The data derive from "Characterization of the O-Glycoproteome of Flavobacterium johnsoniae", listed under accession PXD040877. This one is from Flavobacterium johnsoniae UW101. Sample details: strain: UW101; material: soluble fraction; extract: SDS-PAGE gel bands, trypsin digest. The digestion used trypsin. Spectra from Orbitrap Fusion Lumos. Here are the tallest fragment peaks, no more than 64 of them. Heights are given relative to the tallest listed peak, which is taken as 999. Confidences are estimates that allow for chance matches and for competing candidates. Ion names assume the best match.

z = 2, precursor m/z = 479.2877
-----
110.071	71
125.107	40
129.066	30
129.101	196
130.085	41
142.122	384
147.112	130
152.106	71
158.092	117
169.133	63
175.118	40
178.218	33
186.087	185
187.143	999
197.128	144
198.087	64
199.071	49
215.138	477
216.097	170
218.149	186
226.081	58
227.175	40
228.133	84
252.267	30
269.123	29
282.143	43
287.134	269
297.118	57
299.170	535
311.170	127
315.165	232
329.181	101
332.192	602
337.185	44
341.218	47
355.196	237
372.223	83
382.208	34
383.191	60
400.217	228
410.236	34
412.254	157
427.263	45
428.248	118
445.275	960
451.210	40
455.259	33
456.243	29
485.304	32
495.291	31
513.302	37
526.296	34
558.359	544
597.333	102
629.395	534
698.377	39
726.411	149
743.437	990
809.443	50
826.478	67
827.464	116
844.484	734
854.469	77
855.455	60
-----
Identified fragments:
y1-18	129.101
y1-17	130.085
y1	147.112
internal NA-28	158.092
internal NA	186.087
a2	187.143
b2-18	197.128
internal TN-18	198.087
b2	215.138
internal TN	216.097
y2	218.149
internal IL	227.175
internal LN	228.133
internal TNA-18	269.123
internal TNA	287.134
internal NAI	299.170
b3-18	311.170
y3-17	315.165
b3	329.181
y3	332.192
internal ILN	341.218
y7^2	372.223
b4-18	382.208
b4-17	383.191
b4	400.217
internal NAIL	412.254
y4-18	427.263
y4-17	428.248
y4	445.275
a5	485.304
b5-18	495.291
b5	513.302
y5	558.359
y6	629.395
y7-17	726.411
y7	743.437
y8-18	826.478
y8-17	827.464
y8	844.484
ID: ITNAILNAK
Chance of being right: 0.99
Calculated mass: 956.5655 Da
Error: -4.8 ppm
Bond coverage: 8 of 8
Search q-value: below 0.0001
From protein: GHMP kinase (Fjoh_1417, A5FK20)
Position in protein: 218-226
Protein's organism: Flavobacterium johnsoniae
Neutral mass: 956.561 Da